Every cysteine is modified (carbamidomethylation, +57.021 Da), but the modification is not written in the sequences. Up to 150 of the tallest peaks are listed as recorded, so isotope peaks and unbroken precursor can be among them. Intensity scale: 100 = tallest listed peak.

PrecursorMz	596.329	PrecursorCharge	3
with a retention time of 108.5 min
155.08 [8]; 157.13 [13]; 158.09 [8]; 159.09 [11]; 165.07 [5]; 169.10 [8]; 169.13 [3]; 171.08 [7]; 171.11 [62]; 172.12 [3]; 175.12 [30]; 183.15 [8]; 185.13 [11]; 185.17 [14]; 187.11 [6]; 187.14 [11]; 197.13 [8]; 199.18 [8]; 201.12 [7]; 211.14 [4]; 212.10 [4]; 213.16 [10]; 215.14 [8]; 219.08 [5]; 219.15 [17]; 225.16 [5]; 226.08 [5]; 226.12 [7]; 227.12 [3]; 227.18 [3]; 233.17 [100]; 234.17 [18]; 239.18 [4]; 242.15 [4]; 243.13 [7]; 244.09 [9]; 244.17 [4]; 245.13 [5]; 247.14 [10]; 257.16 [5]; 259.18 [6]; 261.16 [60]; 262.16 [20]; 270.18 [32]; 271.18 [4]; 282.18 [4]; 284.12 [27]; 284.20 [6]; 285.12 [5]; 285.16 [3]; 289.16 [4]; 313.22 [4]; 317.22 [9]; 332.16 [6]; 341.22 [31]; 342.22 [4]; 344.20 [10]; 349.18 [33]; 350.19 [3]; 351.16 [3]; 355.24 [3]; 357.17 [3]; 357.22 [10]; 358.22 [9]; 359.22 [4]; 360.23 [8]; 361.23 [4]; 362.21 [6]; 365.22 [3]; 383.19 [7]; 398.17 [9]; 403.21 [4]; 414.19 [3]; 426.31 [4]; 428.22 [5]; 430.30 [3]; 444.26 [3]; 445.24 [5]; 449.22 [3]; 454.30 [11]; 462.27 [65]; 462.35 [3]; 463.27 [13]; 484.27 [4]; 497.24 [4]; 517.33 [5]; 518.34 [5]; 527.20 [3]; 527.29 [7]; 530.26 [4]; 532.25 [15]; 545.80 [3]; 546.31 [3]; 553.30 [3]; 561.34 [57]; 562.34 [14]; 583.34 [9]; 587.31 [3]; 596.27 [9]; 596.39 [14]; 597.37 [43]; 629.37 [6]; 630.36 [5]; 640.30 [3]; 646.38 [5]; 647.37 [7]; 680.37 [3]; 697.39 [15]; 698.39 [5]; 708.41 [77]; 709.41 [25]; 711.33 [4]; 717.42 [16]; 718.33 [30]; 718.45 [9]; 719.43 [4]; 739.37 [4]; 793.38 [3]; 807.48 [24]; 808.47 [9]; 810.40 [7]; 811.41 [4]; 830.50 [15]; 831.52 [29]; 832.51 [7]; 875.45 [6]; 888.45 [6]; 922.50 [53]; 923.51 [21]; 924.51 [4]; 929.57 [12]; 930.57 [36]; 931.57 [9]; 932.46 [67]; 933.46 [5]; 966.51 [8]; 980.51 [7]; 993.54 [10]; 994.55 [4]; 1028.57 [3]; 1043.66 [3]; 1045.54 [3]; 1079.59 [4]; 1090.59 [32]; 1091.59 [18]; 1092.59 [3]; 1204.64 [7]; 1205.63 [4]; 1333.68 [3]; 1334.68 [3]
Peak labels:
- internal AI-CO, 157.13
- y1-NH3, 158.09
- internal PA, 169.10
- b2, 171.11
- b2 iso1, 172.12
- y1, 175.12
- internal AI, 185.13
- internal VI-CO, 185.17
- internal IS, 201.12
- internal NP, 212.10
- internal VI, 213.16
- internal IE-CO, 215.14
- internal VF-CO, 219.15
- internal EN-H2O, 226.08
- internal IE, 243.13
- internal EN, 244.09
- y2-NH3, 245.13
- internal VF, 247.14
- b3, 270.18
- b3 iso1, 271.18
- internal PAD, 284.12
- internal VAI, 284.20
- a4, 313.22
- y3-NH3, 332.16
- b4, 341.22
- b4 iso1, 342.22
- y3, 349.18
- y3 iso1, 350.19
- internal FVI, 360.23
- internal FVI iso1, 361.23
- internal PADV, 383.19
- internal NPAD, 398.17
- a5, 426.31
- internal AIEN, 428.22
- y4-H2O, 444.26
- y4-NH3, 445.24
- b5, 454.30
- y4, 462.27
- y4 iso1, 463.27
- internal PADVF, 530.26
- y10(2+), 545.80
- y5, 561.34
- y5 iso1, 562.34
- b6, 583.34
- b7, 697.39
- y6, 708.41
- y6 iso1, 709.41
- y7, 807.48
- y7 iso1, 808.47
- y8, 922.50
- y8 iso1, 923.51
- y8 iso2, 924.51
- b10, 980.51
- y9, 993.54
- y9 iso1, 994.55
- y10, 1090.59
- y10 iso1, 1091.59
- y10 iso2, 1092.59
- y11, 1204.64
- y12, 1333.68
- y12 iso1, 1334.68
Suggested sequence: AVVAIENPADVFVISSR
Reliability: 99%
Formula: C80H131N21O25; Share of listed intensity explained: 51%; Precursor neutral mass: 1785.965 Da; Order taken from the database: A1-V2

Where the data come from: Organism of origin: Bombyx mori. Experimental condition: material: whole animal; time: egg, freshly laid (white); stage: egg. Proteolytic enzyme: trypsin. Fragmentation by HCD; spectra measured on Orbitrap Exploris 480.